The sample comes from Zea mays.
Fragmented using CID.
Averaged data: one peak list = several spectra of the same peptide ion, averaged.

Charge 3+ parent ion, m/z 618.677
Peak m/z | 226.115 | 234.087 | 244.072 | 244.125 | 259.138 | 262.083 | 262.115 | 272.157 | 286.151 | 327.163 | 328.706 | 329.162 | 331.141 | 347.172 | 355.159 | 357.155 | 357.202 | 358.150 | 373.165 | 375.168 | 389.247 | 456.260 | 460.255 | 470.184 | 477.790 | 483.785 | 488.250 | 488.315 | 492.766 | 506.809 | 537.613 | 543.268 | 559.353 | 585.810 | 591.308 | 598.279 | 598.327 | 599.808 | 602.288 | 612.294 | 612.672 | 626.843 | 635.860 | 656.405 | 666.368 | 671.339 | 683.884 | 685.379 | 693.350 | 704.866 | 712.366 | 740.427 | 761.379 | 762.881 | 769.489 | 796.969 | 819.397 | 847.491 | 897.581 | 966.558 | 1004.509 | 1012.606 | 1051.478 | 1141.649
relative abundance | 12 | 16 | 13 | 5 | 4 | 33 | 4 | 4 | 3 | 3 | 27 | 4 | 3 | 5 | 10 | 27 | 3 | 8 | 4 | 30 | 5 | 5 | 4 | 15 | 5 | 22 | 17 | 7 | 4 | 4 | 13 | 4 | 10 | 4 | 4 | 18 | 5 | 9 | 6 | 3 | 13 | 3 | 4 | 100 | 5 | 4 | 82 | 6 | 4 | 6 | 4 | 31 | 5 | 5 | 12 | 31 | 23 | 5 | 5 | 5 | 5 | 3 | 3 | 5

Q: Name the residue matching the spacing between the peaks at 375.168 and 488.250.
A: The separation is 113.082, consistent with leucine or isoleucine (L/I) at residue mass 113.084.

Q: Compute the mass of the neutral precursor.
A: Neutral mass: 1853.009 Da; formula: (m/z − 1.00728) × 3.

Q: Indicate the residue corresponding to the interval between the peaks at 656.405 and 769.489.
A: Spacing 113.084 -> leucine or isoleucine (L/I), residue mass 113.084.

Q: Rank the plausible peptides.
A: C(+57.02)TILPQEDKIPAVITR (secure)

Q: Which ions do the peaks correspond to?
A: y3 at 389.247; y4 at 488.315; y5 at 559.353; y6 at 656.405; y6++ at 328.706; y7 at 769.489; y8 at 897.581; y9 at 1012.606; y9++ at 506.809; y10 at 1141.649; y12++ at 683.884; y13++ at 740.427; y14++ at 796.969; y15++ at 847.491; b2 at 262.083; b3 at 375.168; b4 at 488.250; b9++ at 543.268; b10++ at 599.808; y2-NH3 at 259.138; y11-NH3++ at 626.843; b2-H2O at 244.072; b3-H2O at 357.155; a2 at 234.087; a3 at 347.172; a4 at 460.255; p-H2O+++ at 612.672; internal-PQ at 226.115; internal-DK at 244.125; internal-PQE at 355.159; internal-EDK at 373.165; internal-PQED at 470.184; internal-PQEDK at 598.279